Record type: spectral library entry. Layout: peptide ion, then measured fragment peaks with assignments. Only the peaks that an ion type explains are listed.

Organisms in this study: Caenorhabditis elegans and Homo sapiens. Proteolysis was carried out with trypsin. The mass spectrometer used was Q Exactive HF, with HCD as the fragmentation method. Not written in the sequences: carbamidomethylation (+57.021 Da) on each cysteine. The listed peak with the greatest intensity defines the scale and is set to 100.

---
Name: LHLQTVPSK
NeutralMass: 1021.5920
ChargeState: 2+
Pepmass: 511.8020
masses: [72.08, 74.06, 84.04, 84.08, 86.10, 101.07, 110.07, 129.10, 130.09, 147.11, 167.08, 185.09, 202.12, 212.10, 216.13, 223.15, 230.11, 234.14, 242.15, 251.15, 266.15, 284.16, 313.19, 325.19, 331.20, 343.20, 364.23, 412.25, 430.26, 531.32, 575.33, 642.35, 659.37, 674.39, 772.45]
heights: [32, 63, 14, 23, 27, 7, 36, 27, 17, 35, 4, 10, 5, 7, 8, 29, 32, 20, 10, 98, 3, 3, 9, 6, 100, 10, 23, 4, 34, 4, 7, 5, 7, 8, 19]
annotation: ["imm(V)", "imm(T)", "imm(Q-NH3)", "imm(K-NH3)", "imm(L/I)", "imm(Q)", "imm(H)", "y1-H2O", "y1-NH3", "y1", "int. PS-H2O", "int. PS", "int. QT-CO", "int. QT-H2O", "y2-H2O", "a2", "int. QT", "y2", "int. LQ", "b2", "int. VPS-H2O", "int. VPS", "y3-H2O", "int. LQT-H2O", "y3", "int. LQT", "b3", "y4-H2O", "y4", "y5", "b5-H2O", "y6-NH3", "y6", "b6-H2O", "y7"]
How sure: 0.99